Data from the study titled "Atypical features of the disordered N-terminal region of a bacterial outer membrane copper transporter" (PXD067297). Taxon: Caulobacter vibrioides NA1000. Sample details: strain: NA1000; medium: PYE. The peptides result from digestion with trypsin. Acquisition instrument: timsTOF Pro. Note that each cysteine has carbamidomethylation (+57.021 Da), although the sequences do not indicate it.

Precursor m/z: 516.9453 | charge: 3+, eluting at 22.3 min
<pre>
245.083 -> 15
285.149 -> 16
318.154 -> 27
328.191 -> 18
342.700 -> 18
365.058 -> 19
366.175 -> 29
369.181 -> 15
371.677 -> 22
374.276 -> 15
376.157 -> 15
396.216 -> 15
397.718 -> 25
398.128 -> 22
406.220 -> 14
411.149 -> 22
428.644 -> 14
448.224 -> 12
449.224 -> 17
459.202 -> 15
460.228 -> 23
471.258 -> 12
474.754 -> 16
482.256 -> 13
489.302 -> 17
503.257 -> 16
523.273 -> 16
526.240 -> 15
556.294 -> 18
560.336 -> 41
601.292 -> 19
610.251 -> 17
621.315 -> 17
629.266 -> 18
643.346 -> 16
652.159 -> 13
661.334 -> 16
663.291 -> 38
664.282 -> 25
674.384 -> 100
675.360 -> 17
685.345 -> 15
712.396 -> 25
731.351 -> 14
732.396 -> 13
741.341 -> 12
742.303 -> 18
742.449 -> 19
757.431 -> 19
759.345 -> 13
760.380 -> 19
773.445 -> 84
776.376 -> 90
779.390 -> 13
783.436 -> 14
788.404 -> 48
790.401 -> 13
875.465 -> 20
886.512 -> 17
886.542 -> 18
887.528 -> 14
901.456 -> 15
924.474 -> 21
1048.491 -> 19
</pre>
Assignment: M[Oxidation]KNSWLVNADVKK
Conf.: 0.99
PTMs: oxidation on M1; Chemical formula: C68H113N19O20S; Share of listed intensity explained: 31%; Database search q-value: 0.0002; From protein: OmpW family outer membrane cation channel (ompW, A0A0H3C811); Organism: Caulobacter vibrioides; Order not shown by the fragments: M1-W5, V11-K13
Identified fragments:
<pre>
245.083 -> 15 "n/a"
285.149 -> 16 "n/a"
318.154 -> 27 "n/a"
328.191 -> 18 "n/a"
342.700 -> 18 "n/a"
365.058 -> 19 "n/a"
366.175 -> 29 "n/a"
369.181 -> 15 "n/a"
371.677 -> 22 "n/a"
374.276 -> 15 "y3"
376.157 -> 15 "n/a"
396.216 -> 15 "n/a"
397.718 -> 25 "n/a"
398.128 -> 22 "n/a"
406.220 -> 14 "n/a"
411.149 -> 22 "n/a"
428.644 -> 14 "n/a"
448.224 -> 12 "n/a"
449.224 -> 17 "n/a"
459.202 -> 15 "b4-H2O"
460.228 -> 23 "n/a"
471.258 -> 12 "n/a"
474.754 -> 16 "n/a"
482.256 -> 13 "n/a"
489.302 -> 17 "y4"
503.257 -> 16 "n/a"
523.273 -> 16 "n/a"
526.240 -> 15 "n/a"
556.294 -> 18 "n/a"
560.336 -> 41 "y5"
601.292 -> 19 "n/a"
610.251 -> 17 "n/a"
621.315 -> 17 "n/a"
629.266 -> 18 "n/a"
643.346 -> 16 "n/a"
652.159 -> 13 "n/a"
661.334 -> 16 "n/a"
663.291 -> 38 "b5"
664.282 -> 25 "n/a"
674.384 -> 100 "y6"
675.360 -> 17 "n/a"
685.345 -> 15 "n/a"
712.396 -> 25 "n/a"
731.351 -> 14 "n/a"
732.396 -> 13 "n/a"
741.341 -> 12 "n/a"
742.303 -> 18 "n/a"
742.449 -> 19 "n/a"
757.431 -> 19 "n/a"
759.345 -> 13 "b6-NH3"
760.380 -> 19 "n/a"
773.445 -> 84 "y7"
776.376 -> 90 "b6"
779.390 -> 13 "n/a"
783.436 -> 14 "n/a"
788.404 -> 48 "n/a"
790.401 -> 13 "n/a"
875.465 -> 20 "n/a"
886.512 -> 17 "n/a"
886.542 -> 18 "y8"
887.528 -> 14 "n/a"
901.456 -> 15 "n/a"
924.474 -> 21 "n/a"
1048.491 -> 19 "n/a"
</pre>